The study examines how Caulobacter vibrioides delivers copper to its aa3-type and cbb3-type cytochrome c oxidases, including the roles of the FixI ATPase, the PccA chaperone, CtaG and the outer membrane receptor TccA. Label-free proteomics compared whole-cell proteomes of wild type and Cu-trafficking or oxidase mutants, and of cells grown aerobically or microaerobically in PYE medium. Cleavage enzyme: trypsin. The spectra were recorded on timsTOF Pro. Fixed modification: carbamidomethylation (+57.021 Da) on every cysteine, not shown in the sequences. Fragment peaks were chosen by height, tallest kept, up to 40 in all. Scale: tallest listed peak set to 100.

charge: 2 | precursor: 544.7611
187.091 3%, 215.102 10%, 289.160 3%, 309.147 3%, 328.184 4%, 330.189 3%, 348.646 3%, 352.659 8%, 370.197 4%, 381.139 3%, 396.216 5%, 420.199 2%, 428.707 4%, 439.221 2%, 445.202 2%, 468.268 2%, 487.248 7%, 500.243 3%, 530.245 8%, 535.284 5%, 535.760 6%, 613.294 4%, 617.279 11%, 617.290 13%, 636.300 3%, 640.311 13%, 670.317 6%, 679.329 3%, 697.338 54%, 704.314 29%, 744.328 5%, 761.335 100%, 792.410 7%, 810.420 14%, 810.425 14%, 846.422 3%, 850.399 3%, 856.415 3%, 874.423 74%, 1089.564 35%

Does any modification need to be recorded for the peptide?
Yes, this peptide has oxidation on M8.

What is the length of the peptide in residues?
It contains 10 residues.

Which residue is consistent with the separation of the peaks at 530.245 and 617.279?
Observed 87.034, residue mass 87.032, matched to serine (S).

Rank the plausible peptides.
DVLGSSAM[Oxidation]HR
Certainty: 99%

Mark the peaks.
y4 530.245; y5 +S 617.279; y5++ 309.147; y6 +S 704.314; y6++ 352.659; y7 +G 761.335; y8 +L 874.423; y9++ +V 487.248; b2 +DV 215.102; b3 +L 328.184; y6-CH4SO 640.311; y7-CH4SO 697.338; y8-CH4SO 810.420; y8-H2O 856.415; y8-H2O++ 428.707; b9-CH4SO 850.399; precursor-H2O++ 535.760

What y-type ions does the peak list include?
y4, y5, y6, y7, y8 and y9.